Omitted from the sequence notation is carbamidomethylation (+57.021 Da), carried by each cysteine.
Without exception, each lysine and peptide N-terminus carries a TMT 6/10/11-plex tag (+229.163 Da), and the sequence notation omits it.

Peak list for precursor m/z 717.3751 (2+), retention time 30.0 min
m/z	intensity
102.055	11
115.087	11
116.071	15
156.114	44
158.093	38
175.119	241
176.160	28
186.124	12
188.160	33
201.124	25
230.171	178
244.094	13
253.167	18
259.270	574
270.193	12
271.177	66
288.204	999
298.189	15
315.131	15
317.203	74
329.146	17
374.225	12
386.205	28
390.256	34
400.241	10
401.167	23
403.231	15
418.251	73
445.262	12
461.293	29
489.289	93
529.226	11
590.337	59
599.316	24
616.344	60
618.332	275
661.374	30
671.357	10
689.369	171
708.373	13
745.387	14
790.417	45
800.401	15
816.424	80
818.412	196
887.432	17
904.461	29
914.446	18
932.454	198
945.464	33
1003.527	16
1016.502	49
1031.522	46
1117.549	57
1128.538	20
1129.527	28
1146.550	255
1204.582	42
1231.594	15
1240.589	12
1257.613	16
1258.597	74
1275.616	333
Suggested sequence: STAEAENVDIR (prob. 99%)
Theoretical neutral mass: 1432.7361 Da
Error: -0.3 ppm
Cleavages seen: 10 of 10
Organism: Bacillus subtilis
Observed mass: 1432.736 Da
Ion assignments: immonium E 102.055, y1-NH3 158.093, y1 175.119, whole tag 230.171, int EN 244.094, y2-H2O 270.193, y2-NH3 271.177, y2 288.204, int AEN 315.131, b1 317.203, int NVD 329.146, y3-NH3 386.205, a2 390.256, b2-H2O 400.241, int AEAE 401.167, y3 403.231, b2 418.251, a3 461.293, b3 489.289, a4 590.337, y5-NH3 599.316, y5 616.344, b4 618.332, a5 661.374, b5-H2O 671.357, b5 689.369, precursor-H2O²⁺ 708.373, y6 745.387, a6 790.417, b6-H2O 800.401, y7 816.424, b6 818.412, a7 904.461, b7-H2O 914.446, b7 932.454, y8 945.464, a8 1003.527, y9 1016.502, b8 1031.522, y10 1117.549, b9-H2O 1128.538, b9-NH3 1129.527, b9 1146.550

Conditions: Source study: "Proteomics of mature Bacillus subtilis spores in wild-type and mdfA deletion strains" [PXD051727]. The sample under study is from Bacillus subtilis PY79. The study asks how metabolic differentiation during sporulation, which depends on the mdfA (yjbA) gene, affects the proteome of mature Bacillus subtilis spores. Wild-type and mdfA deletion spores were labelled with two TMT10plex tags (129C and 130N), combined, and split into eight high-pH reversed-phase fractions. Sample details: strain: PY79; material: mature spores; extract: high pH reversed-phase peptide fraction; fraction: 1. The proteins had been digested by trypsin. The experiment used Orbitrap Fusion as its mass spectrometer.